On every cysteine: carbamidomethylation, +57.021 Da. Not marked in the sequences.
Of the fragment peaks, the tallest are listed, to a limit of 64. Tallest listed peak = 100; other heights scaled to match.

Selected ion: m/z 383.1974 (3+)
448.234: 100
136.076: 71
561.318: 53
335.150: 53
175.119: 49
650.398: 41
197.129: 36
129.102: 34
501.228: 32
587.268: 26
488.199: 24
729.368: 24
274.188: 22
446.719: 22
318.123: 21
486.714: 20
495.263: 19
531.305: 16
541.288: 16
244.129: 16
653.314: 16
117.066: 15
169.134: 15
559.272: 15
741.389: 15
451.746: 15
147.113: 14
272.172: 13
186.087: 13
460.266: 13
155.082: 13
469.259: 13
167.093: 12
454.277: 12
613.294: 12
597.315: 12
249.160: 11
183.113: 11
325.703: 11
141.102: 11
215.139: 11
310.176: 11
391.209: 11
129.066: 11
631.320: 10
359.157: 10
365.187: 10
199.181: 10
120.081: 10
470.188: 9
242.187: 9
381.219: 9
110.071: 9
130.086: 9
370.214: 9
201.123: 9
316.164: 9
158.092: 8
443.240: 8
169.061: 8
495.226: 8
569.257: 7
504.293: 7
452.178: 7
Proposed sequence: KDDEVLICR [99%]
Calculated mass: 1146.5703 Da
Precursor error: +0.1 ppm
Share of listed intensity explained: 33%
Fragment ions: 175.119 y1 +R, 335.150 y2 +C, 448.234 y3 +I, 561.318 y4 +L, 244.129 b2 +KD, 359.157 b3 +D, 488.199 b4 +E, 587.268 b5 +V, 158.092 y1-NH3, 318.123 y2-NH3, 470.188 b4-H2O, 569.257 b5-H2O, 559.272 a5

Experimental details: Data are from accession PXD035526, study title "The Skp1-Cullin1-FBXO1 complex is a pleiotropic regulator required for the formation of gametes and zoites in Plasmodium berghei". This one is from Plasmodium berghei anka. Recorded for this sample: strain: ANKA; extract: anti-HA co-immunoprecipitation.